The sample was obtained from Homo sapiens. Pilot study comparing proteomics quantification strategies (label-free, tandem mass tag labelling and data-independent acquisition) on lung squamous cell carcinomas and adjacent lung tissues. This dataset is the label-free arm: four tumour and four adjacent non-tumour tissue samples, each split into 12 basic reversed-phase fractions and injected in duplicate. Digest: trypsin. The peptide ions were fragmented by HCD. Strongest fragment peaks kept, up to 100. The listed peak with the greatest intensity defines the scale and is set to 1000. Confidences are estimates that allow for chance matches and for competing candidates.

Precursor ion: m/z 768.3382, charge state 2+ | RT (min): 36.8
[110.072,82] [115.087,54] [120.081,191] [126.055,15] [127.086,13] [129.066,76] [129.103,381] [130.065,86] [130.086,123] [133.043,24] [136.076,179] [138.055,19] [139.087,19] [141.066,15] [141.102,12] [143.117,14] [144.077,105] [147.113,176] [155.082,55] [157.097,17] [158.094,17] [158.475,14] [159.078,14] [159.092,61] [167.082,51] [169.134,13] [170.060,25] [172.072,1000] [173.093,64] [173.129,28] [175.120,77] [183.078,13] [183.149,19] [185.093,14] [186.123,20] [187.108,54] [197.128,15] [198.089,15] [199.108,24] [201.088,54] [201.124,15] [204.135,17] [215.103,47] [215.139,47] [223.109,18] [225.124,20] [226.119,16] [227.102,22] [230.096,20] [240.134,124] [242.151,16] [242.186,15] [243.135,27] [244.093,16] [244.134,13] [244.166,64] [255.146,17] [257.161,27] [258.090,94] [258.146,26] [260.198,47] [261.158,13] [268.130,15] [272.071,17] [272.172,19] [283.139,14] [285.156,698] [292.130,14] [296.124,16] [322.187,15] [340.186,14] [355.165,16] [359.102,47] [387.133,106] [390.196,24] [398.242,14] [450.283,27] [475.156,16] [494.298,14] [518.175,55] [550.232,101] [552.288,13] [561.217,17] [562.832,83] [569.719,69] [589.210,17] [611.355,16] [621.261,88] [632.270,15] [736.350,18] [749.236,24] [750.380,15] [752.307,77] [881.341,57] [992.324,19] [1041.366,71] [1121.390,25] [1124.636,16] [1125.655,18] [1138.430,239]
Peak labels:
- y(1)-H2O, 129.103
- y(1)-NH3, 130.086
- immonium C(cam), 133.043
- a(1), 144.077
- y(1), 147.113
- b(1), 172.072
- internal-PC(+57.02)-CO, 230.096
- internal-NE, 244.093
- a(2), 257.161
- internal-PC(+57.02), 258.090
- y(2)-H2O, 258.146
- b(2)-NH3, 268.130
- b(2), 285.156
- internal-PC(+57.02)E, 387.133
- y(3), 390.196
- b(3), 398.242
- internal-PC(+57.02)EM, 518.175
- y(4), 550.232
- y(9)-NH3++, 561.217
- y(9)++, 569.719
- internal-PC(+57.02)EMA, 589.210
- y(5), 621.261
- internal-PC(+57.02)EMAC(+57.02), 749.236
- y(6), 752.307
- y(7), 881.341
- y(8), 1041.366
- y(9)-NH3, 1121.390
- y(9), 1138.430
Ranked matches:
1. (+43.01)-QLLPC(+57.02)EMAC(+57.02)NEK, 99%
Mods: carbamylation on the N-terminus, carbamidomethylation on C5 and carbamidomethylation on C9
Theoretical neutral mass: 1534.6578 Da
Mass error: +2.6 ppm
Matched intensity: 60%
Protein match: N-acetylneuraminate-9-phosphate synthase (NANS, Q9NR45)
Observed mass: 1534.662 Da